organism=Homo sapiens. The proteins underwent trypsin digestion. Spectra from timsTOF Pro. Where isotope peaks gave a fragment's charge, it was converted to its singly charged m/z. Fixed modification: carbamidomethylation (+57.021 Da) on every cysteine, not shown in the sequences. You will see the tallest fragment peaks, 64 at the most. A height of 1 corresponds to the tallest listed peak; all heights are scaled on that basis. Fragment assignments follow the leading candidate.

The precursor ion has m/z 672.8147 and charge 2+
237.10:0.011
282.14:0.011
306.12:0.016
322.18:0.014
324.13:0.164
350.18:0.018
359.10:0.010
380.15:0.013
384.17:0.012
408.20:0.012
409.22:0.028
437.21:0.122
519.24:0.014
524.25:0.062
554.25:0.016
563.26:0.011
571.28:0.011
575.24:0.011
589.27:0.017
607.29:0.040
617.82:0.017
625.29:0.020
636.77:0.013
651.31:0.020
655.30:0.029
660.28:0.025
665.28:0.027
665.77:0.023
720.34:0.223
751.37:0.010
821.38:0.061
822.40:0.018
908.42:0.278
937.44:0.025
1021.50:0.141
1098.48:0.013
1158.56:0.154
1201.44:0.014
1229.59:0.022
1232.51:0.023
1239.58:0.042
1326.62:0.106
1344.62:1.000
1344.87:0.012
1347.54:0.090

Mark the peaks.
1344.62 -> precursor; 908.42 -> y8; 720.34 -> y6; 324.13 -> b3; 1158.56 -> y10; 1021.50 -> y9; 437.21 -> b4; 524.25 -> b5; 821.38 -> y7; 607.29 -> b6-18; 937.44 -> b9; 1229.59 -> y11; 625.29 -> b6; 306.12 -> b3-18; 408.20 -> y3; 571.28 -> y10-17^2+

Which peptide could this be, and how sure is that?
DAHLSTPSQCTK (prob. 99%)

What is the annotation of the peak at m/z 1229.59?
The ion at m/z 1229.59 is y11, corresponding to the last 11 residues (AHLSTPSQCTK), charge 1+.